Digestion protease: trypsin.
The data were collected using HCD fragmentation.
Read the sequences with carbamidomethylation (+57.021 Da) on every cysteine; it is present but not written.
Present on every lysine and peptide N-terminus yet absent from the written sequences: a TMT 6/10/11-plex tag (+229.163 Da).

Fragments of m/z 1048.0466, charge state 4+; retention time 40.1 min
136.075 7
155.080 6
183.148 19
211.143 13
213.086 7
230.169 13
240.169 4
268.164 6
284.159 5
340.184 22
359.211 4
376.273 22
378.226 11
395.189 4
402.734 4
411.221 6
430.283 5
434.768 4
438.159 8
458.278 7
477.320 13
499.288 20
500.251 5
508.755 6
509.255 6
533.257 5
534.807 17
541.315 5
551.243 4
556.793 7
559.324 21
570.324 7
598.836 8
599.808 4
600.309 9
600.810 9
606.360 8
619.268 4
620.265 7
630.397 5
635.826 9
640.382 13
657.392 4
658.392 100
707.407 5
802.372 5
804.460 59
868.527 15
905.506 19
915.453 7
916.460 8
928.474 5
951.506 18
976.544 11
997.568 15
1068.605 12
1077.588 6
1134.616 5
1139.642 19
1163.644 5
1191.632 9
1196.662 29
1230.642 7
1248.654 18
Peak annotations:
155.080 int. GP
183.148 int. PL-CO
211.143 int. PL
230.169 cleaved tag
268.164 int. GPL
340.184 int. PLE
359.211 b1
376.273 y1
402.734 y5++
411.221 int. PLEA
430.283 a2
458.278 b2
477.320 y2
541.315 b3-H2O
559.324 b3
606.360 y3
630.397 a4
640.382 b4-H2O
658.392 b4
707.407 y4
804.460 y5
868.527 b6
905.506 y6
976.544 y7
997.568 b7
1068.605 b8
1077.588 y8
1134.616 y9
1139.642 b9
1191.632 y10
1196.662 b10
1230.642 y11-H2O
1248.654 y11
Best hit: EVTVPLEAAGPLVSDMTAILETEMTLGGGTATPTETK
Assignment confidence: almost certain
Explained intensity: 69%; Backbone bonds with an ion: 20 of 36